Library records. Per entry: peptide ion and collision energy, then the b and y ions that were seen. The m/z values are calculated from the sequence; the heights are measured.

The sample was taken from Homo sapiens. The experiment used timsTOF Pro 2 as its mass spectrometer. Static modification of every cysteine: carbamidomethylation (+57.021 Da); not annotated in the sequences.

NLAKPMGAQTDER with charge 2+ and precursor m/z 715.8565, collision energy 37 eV
(228.1343 | 9.40) b2
(299.1714 | 70.95) b3
(304.1616 | 80.32) y2
(520.2361 | 10.25) y4
(648.2947 | 8.54) y5
(907.3938 | 32.47) y8
(1004.4466 | 100.00) y9
(1012.5244 | 9.40) b10
(1127.5514 | 36.74) b11
(1132.5415 | 31.62) y10
(1203.5786 | 47.00) y11

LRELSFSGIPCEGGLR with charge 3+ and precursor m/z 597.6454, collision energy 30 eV
(300.1792 | 49.71) b5²⁺
(394.6896 | 55.03) y7²⁺
(399.2350 | 12.43) b3
(402.2459 | 43.19) y4
(502.2822 | 20.72) b9²⁺
(512.3191 | 14.20) b4
(531.2885 | 41.43) y5
(599.3511 | 7.10) b5
(691.3192 | 39.06) y6
(746.4196 | 14.79) b6
(761.3719 | 26.64) y14²⁺
(788.3719 | 100.00) y7
(833.4516 | 25.44) b7
(890.4730 | 30.18) b8
(1003.5571 | 5.92) b9
(1045.5095 | 24.26) y10

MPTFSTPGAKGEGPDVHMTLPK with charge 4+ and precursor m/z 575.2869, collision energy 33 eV
(244.1656 | 37.40) y2
(330.1482 | 15.11) b3
(357.2496 | 7.92) y3
(363.7020 | 61.87) y6²⁺
(413.2362 | 100.00) y7²⁺
(458.2973 | 34.52) y4
(519.2761 | 32.37) y9²⁺
(564.2487 | 7.20) b5
(589.3378 | 7.20) y5
(612.3081 | 44.60) y11²⁺
(631.2977 | 25.17) b13²⁺
(726.3967 | 17.98) y6
(740.3848 | 20.14) y14²⁺
(1094.5663 | 31.67) y10
(1280.6304 | 42.46) y12

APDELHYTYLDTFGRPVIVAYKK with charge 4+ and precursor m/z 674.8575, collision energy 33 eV
(275.2078 | 53.17) y2
(332.1585 | 61.72) b6²⁺
(413.1667 | 11.70) b4
(438.2711 | 42.55) y3
(464.2140 | 100.00) b8²⁺
(509.3082 | 75.54) y4
(526.2507 | 27.66) b5
(565.8558 | 35.11) y10²⁺
(608.3766 | 44.68) y5
(639.3901 | 87.26) y11²⁺
(659.8011 | 80.86) b11²⁺
(663.3097 | 22.34) b6
(689.9139 | 23.40) y12²⁺
(710.3250 | 10.64) b12²⁺
(747.4274 | 94.68) y13²⁺
(803.9694 | 39.36) y14²⁺
(826.3730 | 72.36) b7
(885.5011 | 67.04) y15²⁺
(917.5818 | 10.64) y8
(927.4207 | 41.48) b8
(936.0249 | 24.46) y16²⁺
(1017.5566 | 13.83) y17²⁺
(1090.4840 | 22.34) b9
(1094.5573 | 11.70) b19²⁺
(1130.0758 | 84.03) b20²⁺

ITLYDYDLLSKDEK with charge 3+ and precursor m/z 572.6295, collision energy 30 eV
(391.1823 | 24.69) y3
(474.2558 | 100.00) y8²⁺
(519.2773 | 80.22) y4
(555.7875 | 79.00) y9²⁺
(606.3093 | 37.04) y5
(606.3134 | 32.10) b5
(613.3010 | 53.08) y10²⁺
(694.8326 | 54.30) y11²⁺
(719.3934 | 96.29) y6
(801.8985 | 38.28) y13²⁺
(947.5044 | 50.63) y8
(1110.5718 | 29.64) b9
(1225.5947 | 13.57) y10
(1388.6580 | 30.86) y11